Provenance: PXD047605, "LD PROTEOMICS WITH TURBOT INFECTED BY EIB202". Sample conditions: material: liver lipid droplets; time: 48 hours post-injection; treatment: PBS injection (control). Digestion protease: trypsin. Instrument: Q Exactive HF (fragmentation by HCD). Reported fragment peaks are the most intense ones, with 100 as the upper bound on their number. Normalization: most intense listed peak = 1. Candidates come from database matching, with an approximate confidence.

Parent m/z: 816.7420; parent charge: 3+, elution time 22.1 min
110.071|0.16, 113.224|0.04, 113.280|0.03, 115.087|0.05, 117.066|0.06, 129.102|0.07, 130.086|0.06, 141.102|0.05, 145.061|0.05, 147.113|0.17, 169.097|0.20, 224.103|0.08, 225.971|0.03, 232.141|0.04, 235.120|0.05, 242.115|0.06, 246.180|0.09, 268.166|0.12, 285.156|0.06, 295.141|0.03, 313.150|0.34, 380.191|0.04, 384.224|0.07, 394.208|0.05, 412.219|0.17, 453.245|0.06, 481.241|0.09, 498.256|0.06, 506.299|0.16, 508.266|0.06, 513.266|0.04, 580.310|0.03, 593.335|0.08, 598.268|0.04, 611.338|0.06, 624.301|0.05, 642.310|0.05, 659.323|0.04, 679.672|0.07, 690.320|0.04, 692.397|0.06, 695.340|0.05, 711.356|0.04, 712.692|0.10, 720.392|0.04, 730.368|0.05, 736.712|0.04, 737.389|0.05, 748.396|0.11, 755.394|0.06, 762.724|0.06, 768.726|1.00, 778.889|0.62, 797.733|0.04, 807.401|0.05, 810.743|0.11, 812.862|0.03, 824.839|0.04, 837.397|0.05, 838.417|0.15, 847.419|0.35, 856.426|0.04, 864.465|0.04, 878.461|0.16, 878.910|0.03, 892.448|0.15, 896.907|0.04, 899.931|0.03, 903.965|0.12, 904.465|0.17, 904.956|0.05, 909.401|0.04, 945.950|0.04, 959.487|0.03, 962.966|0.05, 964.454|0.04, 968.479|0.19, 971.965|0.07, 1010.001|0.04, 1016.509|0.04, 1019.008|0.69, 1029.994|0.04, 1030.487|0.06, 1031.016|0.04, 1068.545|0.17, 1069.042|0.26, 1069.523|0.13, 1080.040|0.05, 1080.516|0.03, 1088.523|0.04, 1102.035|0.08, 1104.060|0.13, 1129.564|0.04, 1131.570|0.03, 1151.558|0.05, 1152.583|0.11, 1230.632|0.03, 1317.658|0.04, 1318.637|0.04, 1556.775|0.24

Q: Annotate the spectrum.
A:
ion	m/z
y1 +K	147.113
y2 +V	246.180
y4 +PY	506.299
y5 +S	593.335
y6 +V	692.397
y8 +GE	878.461
y9(2+) +H	508.266
y11 +GG	1129.564
y13 +ST	1317.658
y13(2+)	659.323
y15(2+) +AA	730.368
y16 +P	1556.775
y16(2+)	778.889
y17(2+) +H	847.419
y18(2+) +L	903.965
y19(2+) +E	968.479
y20(2+) +T	1019.008
y21(2+) +V	1068.545
y22(2+) +A	1104.060
y23(2+) +P	1152.583
y23(3+)	768.726
y24(3+) +S	797.733
b2 +GS	145.061
b3 +P	242.115
b4 +A	313.150
b5 +V	412.219
b6 +T	513.266
b7 +E	642.310
b8 +L	755.394
b9 +H	892.448
b12 +PAA	1131.570
b19(2+)	878.910
b21(2+) +VS	971.965
b23(2+) +PY	1102.035
b24(2+) +V	1151.558
y1-H2O	129.102
y1-NH3	130.086
y17-H2O(2+)	838.417
y19-H2O(2+)	959.487
y20-H2O(2+)	1010.001
b3-H2O	224.103
b4-H2O	295.141
b5-H2O	394.208
b7-H2O	624.301
b8-H2O	737.389
b21-H2O(2+)	962.966
a2	117.066
a4	285.156
a5	384.224
parent-H2O(3+)	810.743
PA-CO internal	141.102
PA internal	169.097
HP internal	235.120
PAV internal	268.166
ELH internal	380.191
TELH internal	481.241
PAVTE internal	498.256
PAVTEL internal	611.338
H immonium	110.071
y18(2+) isotope	904.465
y21(2+) isotope	1069.042

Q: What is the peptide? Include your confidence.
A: GSPAVTELHPAASTGGHGEVSPYVK, 0.99